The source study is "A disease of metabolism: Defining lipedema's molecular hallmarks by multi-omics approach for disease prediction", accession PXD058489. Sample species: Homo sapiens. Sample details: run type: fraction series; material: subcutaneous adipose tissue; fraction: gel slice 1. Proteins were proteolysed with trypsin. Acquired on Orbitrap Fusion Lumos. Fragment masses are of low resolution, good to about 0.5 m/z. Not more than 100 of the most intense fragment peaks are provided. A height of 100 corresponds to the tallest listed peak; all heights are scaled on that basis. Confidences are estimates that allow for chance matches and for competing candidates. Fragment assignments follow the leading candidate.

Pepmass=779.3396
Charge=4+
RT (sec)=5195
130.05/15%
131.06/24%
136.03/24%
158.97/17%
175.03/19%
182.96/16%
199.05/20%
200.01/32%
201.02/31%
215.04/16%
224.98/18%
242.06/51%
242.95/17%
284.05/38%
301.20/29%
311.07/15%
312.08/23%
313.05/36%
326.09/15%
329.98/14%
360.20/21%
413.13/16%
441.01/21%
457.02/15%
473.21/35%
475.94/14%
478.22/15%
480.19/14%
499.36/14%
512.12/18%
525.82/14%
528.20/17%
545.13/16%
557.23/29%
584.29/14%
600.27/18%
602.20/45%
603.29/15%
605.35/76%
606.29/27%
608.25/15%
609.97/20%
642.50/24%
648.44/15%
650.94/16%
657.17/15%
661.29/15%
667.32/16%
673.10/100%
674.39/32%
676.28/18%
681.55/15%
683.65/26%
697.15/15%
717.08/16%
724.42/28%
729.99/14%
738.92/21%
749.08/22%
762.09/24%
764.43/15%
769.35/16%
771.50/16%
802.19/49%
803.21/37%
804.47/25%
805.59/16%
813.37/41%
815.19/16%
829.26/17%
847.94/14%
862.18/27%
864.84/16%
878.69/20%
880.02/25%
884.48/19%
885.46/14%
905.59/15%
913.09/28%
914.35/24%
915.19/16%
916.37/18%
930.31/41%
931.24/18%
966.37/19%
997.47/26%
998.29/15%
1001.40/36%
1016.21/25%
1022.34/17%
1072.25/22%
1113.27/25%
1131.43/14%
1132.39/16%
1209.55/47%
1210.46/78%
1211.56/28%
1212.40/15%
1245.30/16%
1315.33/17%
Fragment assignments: 673.10 y6; 802.19 y7; 602.20 y5; 813.37 b14^2+; 930.31 y8; 1001.40 y9; 473.21 y4; 683.65 b11^2+; 914.35 b16^2+; 1072.25 b9; 360.20 y3; 878.69 b15^2+; 175.03 y1; 931.24 y8 13C; 1022.34 y19^2+ or b18^2+; 528.20 b4; 829.26 b7; 413.13 b3; 603.29 y5 13C
Putative peptide: RKQDDADQDM(+15.99)M(+15.99)MAGMASQAAQEAEINAR
Match confidence: 70%
Other candidates: RKQDDADQDM(+15.99)MM(+15.99)AGMASQAAQEAEINAR (confidence 20%); RKQDDADQDMM(+15.99)M(+15.99)AGMASQAAQEAEINAR (confidence 5%)
Protein match: Laminin subunit gamma-1 (LAMC1, P11047) | Species: Homo sapiens